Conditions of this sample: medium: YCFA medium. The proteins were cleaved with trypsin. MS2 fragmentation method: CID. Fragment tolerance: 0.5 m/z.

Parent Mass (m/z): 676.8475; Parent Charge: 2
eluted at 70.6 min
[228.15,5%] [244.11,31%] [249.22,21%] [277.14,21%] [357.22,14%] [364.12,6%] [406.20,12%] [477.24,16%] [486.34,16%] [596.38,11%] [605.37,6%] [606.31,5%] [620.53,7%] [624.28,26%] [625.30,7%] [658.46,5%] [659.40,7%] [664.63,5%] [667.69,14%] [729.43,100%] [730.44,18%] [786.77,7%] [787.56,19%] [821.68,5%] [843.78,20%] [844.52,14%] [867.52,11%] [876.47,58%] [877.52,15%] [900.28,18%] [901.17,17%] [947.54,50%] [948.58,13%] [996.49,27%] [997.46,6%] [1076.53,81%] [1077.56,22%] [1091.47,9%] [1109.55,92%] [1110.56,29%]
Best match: LYEAFGWEIPK, 0.99
Calculated mass: 1351.6812 Da
Share of listed intensity explained: 82%
Cleavages seen: 8 of 10
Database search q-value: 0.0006
Protein match: Glutamate--tRNA ligase (gltX, A0A1M5WLZ5)
Position in protein: 229-239
Observed mass: 1351.680 Da
Residues whose order the peaks leave open: G6-W7, P10-K11
Fragment matches:
[228.15,5%][unknown] [244.11,31%][y2] [249.22,21%][a2] [277.14,21%][b2] [357.22,14%][y3] [364.12,6%][unknown] [406.20,12%][b3] [477.24,16%][b4] [486.34,16%][y4] [596.38,11%][unknown] [605.37,6%][unknown] [606.31,5%][unknown] [620.53,7%][y10²⁺] [624.28,26%][b5] [625.30,7%][b5 iso1] [658.46,5%][unknown] [659.40,7%][unknown] [664.63,5%][unknown] [667.69,14%][parent-H2O²⁺] [729.43,100%][y6] [730.44,18%][y6 iso1] [786.77,7%][unknown] [787.56,19%][unknown] [821.68,5%][unknown] [843.78,20%][unknown] [844.52,14%][unknown] [867.52,11%][b7] [876.47,58%][y7] [877.52,15%][y7 iso1] [900.28,18%][unknown] [901.17,17%][unknown] [947.54,50%][y8] [948.58,13%][y8 iso1] [996.49,27%][b8] [997.46,6%][b8 iso1] [1076.53,81%][y9] [1077.56,22%][y9 iso1] [1091.47,9%][b9-H2O] [1109.55,92%][b9] [1110.56,29%][b9 iso1]